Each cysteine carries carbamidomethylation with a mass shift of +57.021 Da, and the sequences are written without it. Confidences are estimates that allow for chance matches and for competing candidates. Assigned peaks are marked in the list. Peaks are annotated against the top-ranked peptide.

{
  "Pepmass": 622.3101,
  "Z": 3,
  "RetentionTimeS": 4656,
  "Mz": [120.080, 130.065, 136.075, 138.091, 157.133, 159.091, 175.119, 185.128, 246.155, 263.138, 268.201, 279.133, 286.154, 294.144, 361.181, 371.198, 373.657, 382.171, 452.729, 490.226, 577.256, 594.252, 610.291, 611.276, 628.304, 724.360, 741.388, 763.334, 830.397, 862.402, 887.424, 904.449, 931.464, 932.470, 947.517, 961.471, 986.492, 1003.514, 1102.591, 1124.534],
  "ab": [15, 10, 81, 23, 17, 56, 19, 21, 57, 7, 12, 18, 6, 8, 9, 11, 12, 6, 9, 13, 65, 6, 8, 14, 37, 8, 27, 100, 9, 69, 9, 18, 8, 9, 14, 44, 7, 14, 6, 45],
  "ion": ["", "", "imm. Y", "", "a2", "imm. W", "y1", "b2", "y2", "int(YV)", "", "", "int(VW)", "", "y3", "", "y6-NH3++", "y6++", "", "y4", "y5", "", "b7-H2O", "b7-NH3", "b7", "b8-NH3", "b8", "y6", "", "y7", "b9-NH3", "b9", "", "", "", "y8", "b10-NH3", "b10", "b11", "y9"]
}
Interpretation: IAASGNNIYVVWSEDAR
How sure: 0.99
Formula: C82H125N23O27; Theoretical neutral mass: 1863.9115 Da; Error: -1.6 ppm; Explained intensity: 84%; Backbone bonds with an ion: 11 of 16; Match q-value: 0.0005; From protein: Exo-alpha-sialidase (NVIE_022460, A0A060HTT7); Observed mass: 1863.908 Da; Residues the ladder does not order: I1-A2, A3-N7

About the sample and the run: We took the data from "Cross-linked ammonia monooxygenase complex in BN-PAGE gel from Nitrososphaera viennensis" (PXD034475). The material is from Nitrososphaera viennensis EN76. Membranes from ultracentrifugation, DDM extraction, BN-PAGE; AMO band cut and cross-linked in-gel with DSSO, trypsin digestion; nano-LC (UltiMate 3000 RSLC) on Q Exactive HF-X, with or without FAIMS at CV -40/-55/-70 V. Sample conditions: strain: EN76; material: membrane protein complex (ammonia monooxygenase band); treatment: DSSO cross-linking; medium: freshwater medium with ammonium chloride and pyruvate, continuous culture; extract: DDM membrane extract, BN-PAGE band 7. For digestion, trypsin was used. The experiment used HCD for fragmentation.